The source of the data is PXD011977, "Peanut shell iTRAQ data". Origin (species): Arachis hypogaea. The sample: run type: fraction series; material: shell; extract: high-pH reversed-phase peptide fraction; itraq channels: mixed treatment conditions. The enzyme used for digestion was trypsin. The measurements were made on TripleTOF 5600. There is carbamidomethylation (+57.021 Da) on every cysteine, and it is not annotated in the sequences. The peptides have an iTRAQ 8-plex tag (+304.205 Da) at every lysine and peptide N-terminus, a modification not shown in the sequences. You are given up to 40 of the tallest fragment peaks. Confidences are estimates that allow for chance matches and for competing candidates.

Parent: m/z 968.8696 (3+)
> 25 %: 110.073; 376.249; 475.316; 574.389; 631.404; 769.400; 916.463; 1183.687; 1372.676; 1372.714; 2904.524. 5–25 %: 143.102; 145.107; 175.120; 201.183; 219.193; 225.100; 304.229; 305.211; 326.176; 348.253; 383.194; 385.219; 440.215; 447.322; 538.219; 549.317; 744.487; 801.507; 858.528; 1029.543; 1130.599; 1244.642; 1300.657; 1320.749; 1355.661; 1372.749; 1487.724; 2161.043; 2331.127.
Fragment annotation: 110.073 = imm. H | 175.120 = y_1 | 305.211 = tag ion | 348.253 = a_1 | 376.249 = b_1 | 385.219 = y_3-NH3 | 447.322 = a_2 | 475.316 = b_2 | 549.317 = y_4 | 574.389 = b_3 | 631.404 = b_4 | 744.487 = b_5 | 769.400 = y_6 | 801.507 = b_6 | 858.528 = b_7 | 916.463 = y_7 | 1029.543 = y_8 | 1130.599 = y_9 | 1183.687 = b_10 | 1244.642 = y_10 | 1300.657 = b_22-NH3++ | 1320.749 = b_11 | 1355.661 = y_11-NH3 | 1372.714 = y_11 | 1487.724 = y_12 | 2161.043 = y_19 | 2331.127 = y_21 | 2904.524 = precursor
Best hit: AVVGIGGPLDHPDQNTLFGYFNIR
P(correct): 99%
Other contenders: none
Mods: only the fixed ones | Elemental formula: C126[13C]7H202N35[15N]O37 | Precursor error: +21.8 ppm | Bond coverage: 18 of 23 | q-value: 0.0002 | From protein: Uncharacterized protein (Ahy_B05g074259, A0A444YYC7) | Protein positions: 140-163 | Protein's organism: Arachis hypogaea | Observed mass: 2903.587 Da | Order taken from the database: P8-D10, G19-Y20, F21-I23